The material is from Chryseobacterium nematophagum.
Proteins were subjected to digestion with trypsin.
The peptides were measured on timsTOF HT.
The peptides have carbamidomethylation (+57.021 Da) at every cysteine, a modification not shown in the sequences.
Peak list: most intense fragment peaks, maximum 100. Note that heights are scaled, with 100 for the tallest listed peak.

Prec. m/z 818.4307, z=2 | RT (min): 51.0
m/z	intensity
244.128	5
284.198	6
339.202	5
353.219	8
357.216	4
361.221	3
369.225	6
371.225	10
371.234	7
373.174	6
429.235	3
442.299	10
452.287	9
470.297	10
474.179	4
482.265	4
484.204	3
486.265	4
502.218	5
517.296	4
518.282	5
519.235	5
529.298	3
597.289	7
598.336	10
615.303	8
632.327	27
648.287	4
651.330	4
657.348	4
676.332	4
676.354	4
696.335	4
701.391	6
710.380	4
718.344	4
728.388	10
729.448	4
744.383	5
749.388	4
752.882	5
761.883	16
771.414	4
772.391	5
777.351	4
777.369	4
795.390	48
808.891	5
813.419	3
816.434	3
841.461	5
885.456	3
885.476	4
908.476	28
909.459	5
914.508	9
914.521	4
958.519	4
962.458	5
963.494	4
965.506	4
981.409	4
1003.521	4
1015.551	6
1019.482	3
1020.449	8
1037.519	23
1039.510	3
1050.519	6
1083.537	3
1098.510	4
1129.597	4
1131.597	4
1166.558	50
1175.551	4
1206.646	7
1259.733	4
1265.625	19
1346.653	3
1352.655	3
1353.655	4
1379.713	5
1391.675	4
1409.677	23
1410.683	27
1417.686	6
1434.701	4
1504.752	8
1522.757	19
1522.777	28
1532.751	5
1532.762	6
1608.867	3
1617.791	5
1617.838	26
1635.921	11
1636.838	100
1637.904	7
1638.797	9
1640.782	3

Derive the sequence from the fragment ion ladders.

In neutral form, the 2+ precursor at m/z 818.4307 has a mass of 1634.847 Da.

y-ion ladder, read starting at the C-terminus, from H2O plus a proton (19.018):
y(n) 518.282: +499.264 = a stretch that the mass alone does not identify
y(n) 632.327: +114.045 = N
y(n) 795.390: +163.063 = Y
y(n) 908.476: +113.086 = L/I
y(n) 1037.519: +129.043 = E
y(n) 1166.558: +129.039 = E
y(n) 1265.625: +99.067 = V
y(n) 1352.655: +87.030 = S
y(n) 1409.677: +57.022 = G
y(n) 1522.757: +113.080 = L/I
Step from the last y ion to MH+: 113.10 = L/I

The b series goes from the N-terminus, and its starting value is a proton (1.007):
b(n) 284.198: +283.191 = a stretch that the mass alone does not identify
b(n) 371.225: +87.027 = S
b(n) 470.297: +99.072 = V
b(n) 728.388: +258.091 = possibly E + E
b(n) 841.461: +113.073 = L/I

What the steps support is LLGSVEELYN[gap 499.264]; they leave the rest open. Mass does not tell L from I, so L stands for either.

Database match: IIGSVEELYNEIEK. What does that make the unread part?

Gap 499.264 -> EIEK (499.264)
Peptide mass: 1634.840 Da (calculated).

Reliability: very strong
Fragment matches:
mz,ion
244.128,GSV internal
284.198,b3
353.219,b4-H2O
371.225,b4
373.174,GSVE internal
442.299,a5
452.287,b5-H2O
470.297,b5
518.282,y4
615.303,y5-NH3
632.327,y5
696.335,y12-H2O++
710.380,b7-H2O
728.388,b7
752.882,y13-H2O++
761.883,y13++
777.369,y6-H2O
795.390,y6
841.461,b8
908.476,y7
1037.519,y8
1166.558,y9
1265.625,y10
1352.655,y11
1353.655,y11 13C
1391.675,y12-H2O
1409.677,y12
1410.683,y12 13C
1504.752,y13-H2O
1522.757,y13